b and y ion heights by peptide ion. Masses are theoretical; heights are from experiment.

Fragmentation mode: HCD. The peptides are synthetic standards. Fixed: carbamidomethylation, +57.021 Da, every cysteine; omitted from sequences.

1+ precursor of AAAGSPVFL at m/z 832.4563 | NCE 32
143.081 10 b2
214.119 7 b3
271.140 7 b4
279.170 100 y2
358.172 22 b5
378.239 6 y3
455.225 9 b6
475.292 96 y4
554.293 16 b7
562.324 6 y5
701.362 5 b8

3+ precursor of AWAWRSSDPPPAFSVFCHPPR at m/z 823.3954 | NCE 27
175.119 6 y1
258.124 9 b2
272.172 4 y2
329.161 4 b3
369.224 39 y3
407.195 6 y6++
456.729 4 y7++
480.720 5 b8++
500.245 6 y8++
506.283 9 y4
515.240 3 b4
529.246 13 b9++
573.779 10 y9++
577.773 17 b10++
626.299 9 b11++
657.824 7 y11++
661.817 16 b12++
666.314 10 y5
671.341 4 b5
706.351 34 y12++
735.352 6 b13++
754.877 97 y13++
778.868 5 b14++
813.382 27 y6
912.451 9 y7
960.432 100 b8
981.951 3 b17++
999.483 23 y8
1050.481 5 b18++
1057.485 19 b9
1106.031 3 y19++
1146.551 17 y9
1147.534 10 b20++
1217.588 9 y10
1314.641 30 y11
1322.628 7 b12
1411.694 4 y12
1469.696 4 b13

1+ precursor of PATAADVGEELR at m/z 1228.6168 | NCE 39
169.097 25 b2
175.119 58 y1
270.145 35 b3
288.203 60 y2
341.182 21 b4
412.219 12 b5
417.246 22 y3
527.246 47 b6
546.288 3 y4
603.310 10 y5
626.314 5 b7
683.336 2 b8
702.378 100 y6
812.378 2 b9
817.405 6 y7
888.442 3 y8
941.421 2 b10
959.479 3 y9
1060.527 1 y10
1131.564 1 y11

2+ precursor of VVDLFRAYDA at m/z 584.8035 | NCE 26
199.144 26 b2
205.082 8 y2
314.171 16 b3
427.255 2 b4
595.283 5 y5
730.425 2 b6
742.352 20 y6
801.462 5 b7
855.436 15 y7
964.525 10 b8
970.463 100 y8
1069.531 11 y9
1079.552 2 b9

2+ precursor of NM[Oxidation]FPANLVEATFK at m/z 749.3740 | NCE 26
147.113 4 y1
262.086 82 b2
294.181 3 y2
395.229 3 y3
409.154 38 b3
466.266 4 y4
545.301 11 y10++
595.309 7 y5
618.835 16 y11++
692.352 4 y12++
694.377 8 y6
807.461 5 y7
921.504 6 y8
992.541 6 y9
1089.594 100 y10
1236.662 35 y11

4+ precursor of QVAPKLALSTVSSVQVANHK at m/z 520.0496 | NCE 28
147.113 26 y1
228.134 22 b2
284.172 22 y2
284.664 7 y5++
299.171 7 b3
348.693 19 y6++
398.215 37 y3
441.743 15 y8++
469.252 81 y4
485.259 81 y9++
534.793 56 y10++
568.320 93 y5
585.317 44 y11++
593.676 22 y17+++
617.355 41 y18+++
628.833 100 y12++
685.375 33 y13++
691.406 63 b14++
696.379 100 y6
720.894 22 y14++
777.436 19 y15++
795.447 37 y7
882.479 22 y8
969.511 59 y9